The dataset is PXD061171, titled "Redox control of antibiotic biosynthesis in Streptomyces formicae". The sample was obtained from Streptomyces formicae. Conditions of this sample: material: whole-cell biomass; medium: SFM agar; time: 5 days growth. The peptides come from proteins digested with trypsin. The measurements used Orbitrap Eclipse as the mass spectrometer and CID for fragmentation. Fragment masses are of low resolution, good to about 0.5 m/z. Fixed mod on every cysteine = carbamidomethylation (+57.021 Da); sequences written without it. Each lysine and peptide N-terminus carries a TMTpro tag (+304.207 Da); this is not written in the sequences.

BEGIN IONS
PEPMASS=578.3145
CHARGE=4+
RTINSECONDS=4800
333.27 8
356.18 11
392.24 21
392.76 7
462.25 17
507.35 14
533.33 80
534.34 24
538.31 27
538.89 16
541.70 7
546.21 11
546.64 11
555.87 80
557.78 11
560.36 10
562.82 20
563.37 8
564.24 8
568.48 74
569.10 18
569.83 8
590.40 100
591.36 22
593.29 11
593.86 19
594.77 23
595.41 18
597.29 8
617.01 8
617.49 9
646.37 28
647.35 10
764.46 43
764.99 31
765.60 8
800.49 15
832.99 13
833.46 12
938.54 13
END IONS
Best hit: LGDVPERDILDHLAETGR [90%]
Mods: only the fixed ones | Calculated monoisotopic mass: 2309.2300 Da | Precursor mass error: -0.5 ppm | Intensity explained: 55% | Backbone bonds with an ion: 8 of 17 | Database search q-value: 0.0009 | Precursor neutral mass: 2309.229 Da
Identified fragments:
m/z 333.27: y3
m/z 392.24: y7^2+
m/z 462.25: y4
m/z 533.33: y5
m/z 534.34: y5 isotope
m/z 541.70: y14^3+
m/z 555.87: b12^3+
m/z 562.82: y10^2+
m/z 590.40: b3
m/z 591.36: b3 isotope
m/z 617.01: b14^3+
m/z 646.37: y6
m/z 647.35: y6 isotope
m/z 764.46: b11^2+
m/z 832.99: b12^2+